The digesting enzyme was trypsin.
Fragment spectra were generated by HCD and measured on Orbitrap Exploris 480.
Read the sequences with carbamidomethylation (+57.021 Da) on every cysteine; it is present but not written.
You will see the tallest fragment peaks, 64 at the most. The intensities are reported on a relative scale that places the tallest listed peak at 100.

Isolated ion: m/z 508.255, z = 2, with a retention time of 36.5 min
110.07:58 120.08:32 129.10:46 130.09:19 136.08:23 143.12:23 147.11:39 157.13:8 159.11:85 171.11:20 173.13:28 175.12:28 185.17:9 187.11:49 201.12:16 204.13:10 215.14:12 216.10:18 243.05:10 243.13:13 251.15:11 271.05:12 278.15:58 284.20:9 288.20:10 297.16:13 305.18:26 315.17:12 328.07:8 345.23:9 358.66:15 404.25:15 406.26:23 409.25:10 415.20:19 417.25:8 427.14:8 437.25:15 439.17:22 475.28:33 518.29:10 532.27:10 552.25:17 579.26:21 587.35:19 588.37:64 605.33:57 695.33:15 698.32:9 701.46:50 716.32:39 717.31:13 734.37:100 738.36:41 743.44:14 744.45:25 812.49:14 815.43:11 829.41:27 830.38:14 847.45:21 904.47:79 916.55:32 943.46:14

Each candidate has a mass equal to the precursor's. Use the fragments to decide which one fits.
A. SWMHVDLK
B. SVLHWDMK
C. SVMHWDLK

B = SVLHWDMK.

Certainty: confident, 99%
Fragment ions: 110.07 imm(H), 129.10 y1-H2O, 130.09 y1-NH3, 147.11 y1, 159.11 a2, 187.11 b2, 278.15 y2, 358.66 y5^2, 409.25 a4, 415.20 y6^2, 437.25 b4, 439.17 int HWD, 552.25 int LHWD, 579.26 y4, 605.33 b5-H2O, 698.32 y5-H2O, 716.32 y5, 738.36 b6, 829.41 y6
Likely also present: VSQLLAVTGK, charge 2, m/z 508.31; its peaks: 204.13 y2, 305.18 y3, 315.17 b3, 404.25 y4, 475.28 y5, 701.46 y7, 812.49 b8, 916.55 y9